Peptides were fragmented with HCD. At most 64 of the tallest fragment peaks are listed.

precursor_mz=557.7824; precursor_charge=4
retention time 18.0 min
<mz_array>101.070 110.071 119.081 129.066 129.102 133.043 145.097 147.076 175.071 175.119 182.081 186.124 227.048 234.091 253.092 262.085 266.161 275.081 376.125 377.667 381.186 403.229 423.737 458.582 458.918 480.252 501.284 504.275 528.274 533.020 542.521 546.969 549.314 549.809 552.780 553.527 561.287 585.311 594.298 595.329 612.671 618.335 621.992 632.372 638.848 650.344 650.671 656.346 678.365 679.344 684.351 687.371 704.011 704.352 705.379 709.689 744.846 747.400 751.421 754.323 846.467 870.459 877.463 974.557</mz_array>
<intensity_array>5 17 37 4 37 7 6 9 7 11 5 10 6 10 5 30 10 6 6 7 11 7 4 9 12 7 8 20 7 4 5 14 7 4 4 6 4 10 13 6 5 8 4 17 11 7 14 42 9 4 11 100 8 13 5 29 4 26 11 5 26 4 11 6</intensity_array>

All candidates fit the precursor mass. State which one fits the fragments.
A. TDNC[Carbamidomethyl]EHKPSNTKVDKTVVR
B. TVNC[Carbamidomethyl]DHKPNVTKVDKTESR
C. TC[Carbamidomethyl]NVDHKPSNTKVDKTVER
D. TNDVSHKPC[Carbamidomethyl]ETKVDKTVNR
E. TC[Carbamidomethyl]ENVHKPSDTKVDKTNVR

Answer: C, TC[Carbamidomethyl]NVDHKPSNTKVDKTVER. Series b and y, matched ions: 2 for A, 10 for B, 22 for C, 3 for D and 4 for E.

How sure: 0.99
Ions assigned: 110.07 is immonium H | 133.04 is immonium C(cam) | 175.12 is y1 | 234.09 is a2 | 253.09 is int DH | 262.09 is b2 | 266.16 is int HK | 275.08 is int C[Carbamidomethyl]N | 376.13 is b3 | 381.19 is int DHK | 403.23 is y3 | 423.74 is y7^2 | 458.58 is y12^3 | 458.92 is y12^3 13C | 501.28 is y13^3 | 504.28 is y4 | 528.27 is int PSNTK | 546.97 is y14^3 | 553.53 is precursor-NH3^4 | 585.31 is y15^3 | 595.33 is y10^2 | 618.34 is y16^3 | 632.37 is y5 | 638.85 is y11^2 | 656.35 is y17^3 | 678.37 is y12-H2O^2 | 687.37 is y12^2 | 709.69 is y18^3 | 747.40 is y6 | 751.42 is y13^2 | 846.47 is y7 | 877.46 is y15^2 | 974.56 is y8